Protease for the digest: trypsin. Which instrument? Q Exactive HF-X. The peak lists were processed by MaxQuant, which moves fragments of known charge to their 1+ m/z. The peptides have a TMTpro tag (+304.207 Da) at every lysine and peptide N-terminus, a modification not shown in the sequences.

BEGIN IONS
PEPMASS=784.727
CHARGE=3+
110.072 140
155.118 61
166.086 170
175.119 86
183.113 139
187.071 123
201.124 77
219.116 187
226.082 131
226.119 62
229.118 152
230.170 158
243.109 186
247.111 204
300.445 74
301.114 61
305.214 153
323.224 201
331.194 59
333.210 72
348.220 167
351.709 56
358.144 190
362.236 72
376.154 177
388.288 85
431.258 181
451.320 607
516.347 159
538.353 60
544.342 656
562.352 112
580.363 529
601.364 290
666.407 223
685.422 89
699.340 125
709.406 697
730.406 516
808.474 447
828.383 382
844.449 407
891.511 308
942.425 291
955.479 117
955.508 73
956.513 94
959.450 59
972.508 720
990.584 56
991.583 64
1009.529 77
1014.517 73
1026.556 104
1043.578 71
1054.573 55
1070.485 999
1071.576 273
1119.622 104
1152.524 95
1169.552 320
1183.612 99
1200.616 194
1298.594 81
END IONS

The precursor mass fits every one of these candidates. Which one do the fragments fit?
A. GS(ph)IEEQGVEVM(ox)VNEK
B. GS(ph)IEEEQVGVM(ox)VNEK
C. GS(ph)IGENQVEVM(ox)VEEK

C, namely GS(ph)IGENQVEVM(ox)VEEK. Ion types: b and y; matched: 3 for A, 3 for B and 14 for C.

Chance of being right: 99%
Marked peaks:
| m/z | ion |
|---|---|
| 187.07 | int(GE) |
| 201.12 | int(VE-CO) |
| 219.12 | int(VM(ox)-CO) |
| 229.12 | int(VE) |
| 243.11 | int(NQ) |
| 247.11 | int(VM(ox)) |
| 301.11 | int(GEN) |
| 305.21 | intact tag |
| 358.14 | int(EVM(ox)-H2O) |
| 362.24 | b1+ |
| 376.15 | int(EVM(ox)) |
| 431.26 | b2-H3PO4+ |
| 451.32 | y1+ |
| 544.34 | b3-H3PO4+ |
| 562.35 | y2-H2O+ |
| 580.36 | y2+ |
| 601.36 | b4-H3PO4+ |
| 699.34 | b4+ |
| 709.41 | y3+ |
| 730.41 | b5-H3PO4+ |
| 808.47 | y4+ |
| 828.38 | b5+ |
| 844.45 | b6-H3PO4+ |
| 891.51 | y5-CH4SO+ |
| 942.43 | b6+ |
| 955.51 | y5+ |
| 972.51 | b7-H3PO4+ |
| 990.58 | y6-CH4SO+ |
| 991.58 | y6-CH4SO+ M+1 |
| 1054.57 | y6+ |
| 1070.49 | b7+ |
| 1071.58 | b8-H3PO4+ |
| 1119.62 | y7-CH4SO+ |
| 1152.52 | b8-NH3+ |
| 1169.55 | b8+ |
| 1183.61 | y7+ |
| 1200.62 | b9-H3PO4+ |
| 1298.59 | b9+ |